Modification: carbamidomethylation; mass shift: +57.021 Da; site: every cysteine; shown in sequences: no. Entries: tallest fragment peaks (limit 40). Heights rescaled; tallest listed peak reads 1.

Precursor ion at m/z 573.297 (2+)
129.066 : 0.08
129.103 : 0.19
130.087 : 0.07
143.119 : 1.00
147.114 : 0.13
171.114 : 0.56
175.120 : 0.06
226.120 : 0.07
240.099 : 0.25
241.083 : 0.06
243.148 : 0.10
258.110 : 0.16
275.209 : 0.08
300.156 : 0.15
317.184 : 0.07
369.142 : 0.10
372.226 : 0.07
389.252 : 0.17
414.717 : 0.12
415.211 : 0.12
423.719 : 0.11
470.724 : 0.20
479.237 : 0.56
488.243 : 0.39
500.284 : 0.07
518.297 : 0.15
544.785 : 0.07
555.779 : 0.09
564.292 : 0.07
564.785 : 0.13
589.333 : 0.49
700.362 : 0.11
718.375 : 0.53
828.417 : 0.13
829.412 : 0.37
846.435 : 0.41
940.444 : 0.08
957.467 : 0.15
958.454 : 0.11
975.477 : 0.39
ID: GLEQEAENKK
ID confidence: almost certain
Elemental formula: C47H80N14O19
Monoisotopic mass: 1144.5724 Da
Matched intensity: 90%
Precursor neutral mass: 1144.579 Da
Order taken from the database: none
Explained peaks:
- y1-H2O, 129.10
- y1-NH3, 130.09
- a2, 143.12
- y1, 147.11
- b2, 171.11
- int(EQ-H2O), 240.10
- int(NK), 243.15
- int(EQ), 258.11
- y2, 275.21
- b3, 300.16
- y3-NH3, 372.23
- y3, 389.25
- y7-H2O^2, 414.72
- y7-NH3^2, 415.21
- y7^2, 423.72
- y8-H2O^2, 479.24
- y8^2, 488.24
- y4-H2O, 500.28
- y4, 518.30
- y9^2, 544.79
- parent-H2O^2, 564.29
- parent-NH3^2, 564.79
- y5, 589.33
- y6-H2O, 700.36
- y6, 718.38
- y7-H2O, 828.42
- y7-NH3, 829.41
- y7, 846.44
- y8-H2O, 957.47
- y8-NH3, 958.45
- y8, 975.48

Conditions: Sample from Homo sapiens. Fragmentation was done with HCD.